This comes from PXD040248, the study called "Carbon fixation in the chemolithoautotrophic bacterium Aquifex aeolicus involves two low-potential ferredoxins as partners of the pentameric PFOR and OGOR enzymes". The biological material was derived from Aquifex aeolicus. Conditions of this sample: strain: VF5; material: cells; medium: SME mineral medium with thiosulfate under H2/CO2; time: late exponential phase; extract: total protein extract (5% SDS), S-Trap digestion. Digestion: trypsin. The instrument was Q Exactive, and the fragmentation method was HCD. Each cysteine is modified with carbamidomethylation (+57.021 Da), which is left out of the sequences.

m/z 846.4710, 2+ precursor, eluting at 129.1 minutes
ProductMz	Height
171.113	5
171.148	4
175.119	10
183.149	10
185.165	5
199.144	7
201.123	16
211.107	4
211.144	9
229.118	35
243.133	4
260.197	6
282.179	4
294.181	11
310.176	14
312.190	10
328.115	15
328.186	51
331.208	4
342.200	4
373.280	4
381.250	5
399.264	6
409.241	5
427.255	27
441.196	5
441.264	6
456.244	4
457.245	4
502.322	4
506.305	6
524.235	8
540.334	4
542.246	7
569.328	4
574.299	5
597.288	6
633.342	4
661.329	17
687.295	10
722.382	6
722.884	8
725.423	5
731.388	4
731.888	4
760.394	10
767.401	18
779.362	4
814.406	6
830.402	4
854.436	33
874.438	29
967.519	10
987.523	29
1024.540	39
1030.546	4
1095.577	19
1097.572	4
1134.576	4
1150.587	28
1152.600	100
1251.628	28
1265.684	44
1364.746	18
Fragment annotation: y1+ +R (175.119), y7+ (767.401), y8+ +S (854.436), y9+ +I (967.519), y10+ +G (1024.540), y11+ +A (1095.577), y12+ +G (1152.600), y13+ +I (1265.684), y13++ (633.342), y14+ +V (1364.746), b2+ +EV (229.118), b3+ +V (328.186), b4+ +V (427.255), b5+ +I (540.334), b8+ +GAG (725.423), b2-H2O+ (211.107), b3-H2O+ (310.176), b4-H2O+ (409.241), a2+ (201.123), int. IG (171.113), int. VV-CO (171.148), int. VV (199.144)
Proposed sequence: EVVVIGAGISGLSTAYR [confident, 99%]
Mods: none; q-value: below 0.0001; Protein's organism: Aquifex aeolicus; Neutral mass: 1690.927 Da
Likely also present: DDPLTYLNVSNEGVR (2+, m/z 846.41): b3+ (328.115), y3+ (331.208), b4+ (441.196), b5+ (542.246), y6+ (661.329), y7+ (760.394), y8+ (874.438), y9+ (987.523), y10+ (1150.587), y11+ (1251.628)